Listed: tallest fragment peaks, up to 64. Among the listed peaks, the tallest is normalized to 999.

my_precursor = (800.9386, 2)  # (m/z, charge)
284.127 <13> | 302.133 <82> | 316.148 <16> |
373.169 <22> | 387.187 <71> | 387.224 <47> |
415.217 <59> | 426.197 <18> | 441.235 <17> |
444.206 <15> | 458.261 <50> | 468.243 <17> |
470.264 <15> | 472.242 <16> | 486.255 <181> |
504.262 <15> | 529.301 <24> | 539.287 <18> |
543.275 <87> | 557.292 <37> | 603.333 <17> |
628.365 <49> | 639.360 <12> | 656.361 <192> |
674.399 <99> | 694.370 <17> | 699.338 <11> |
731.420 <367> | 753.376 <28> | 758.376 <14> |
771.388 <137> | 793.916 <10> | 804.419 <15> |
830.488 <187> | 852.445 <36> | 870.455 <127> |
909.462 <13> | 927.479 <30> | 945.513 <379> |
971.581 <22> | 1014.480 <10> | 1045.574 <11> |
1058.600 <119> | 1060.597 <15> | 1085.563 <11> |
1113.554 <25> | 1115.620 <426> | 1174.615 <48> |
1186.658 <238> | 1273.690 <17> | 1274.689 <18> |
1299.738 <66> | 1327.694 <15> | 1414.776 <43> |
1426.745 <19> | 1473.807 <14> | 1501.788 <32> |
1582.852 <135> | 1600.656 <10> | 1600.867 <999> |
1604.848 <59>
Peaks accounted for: 674.40 y4 | 731.42 y5 +G | 830.49 y6 +V | 945.51 y7 +D | 1058.60 y8 +L | 1115.62 y9 +G | 1186.66 y10 +A | 1299.74 y11 +L | 1414.78 y12 +D | 1501.79 y13 +S | 302.13 b3 +VSD | 415.22 b4 +L | 486.26 b5 +A | 543.28 b6 +G | 656.36 b7 +L | 771.39 b8 +D | 870.46 b9 +V | 927.48 b10 +G | 1113.55 b11 +W | 1327.69 b12 +K[hydroxyisobutyryl] | 1426.75 b13 +V | 284.13 b3-H2O | 468.24 b5-H2O | 753.38 b8-H2O | 852.45 b9-H2O | 909.46 b10-H2O | 387.22 a4 | 458.26 a5 | 628.37 a7 | 1085.56 a11 | 1600.87 precursor | 316.15 internal SDL | 387.19 internal SDLA
Sequence: VSDLAGLDVGWK[hydroxyisobutyryl]VR (90%)
Mods: hydroxyisobutyrylation on K12 | Theoretical neutral mass: 1599.8621 Da | Mass error: +0.4 ppm | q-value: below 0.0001 | Source protein: Peroxisomal bifunctional enzyme (Ehhadh, Q9DBM2) | Taxon: Mus musculus | Order not shown by the fragments: none

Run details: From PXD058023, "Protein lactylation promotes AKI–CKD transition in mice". The specimen is from Mus musculus. Proteins were subjected to digestion with trypsin. What were the spectra measured on? timsTOF Pro. Where isotope peaks gave a fragment's charge, it was converted to its singly charged m/z.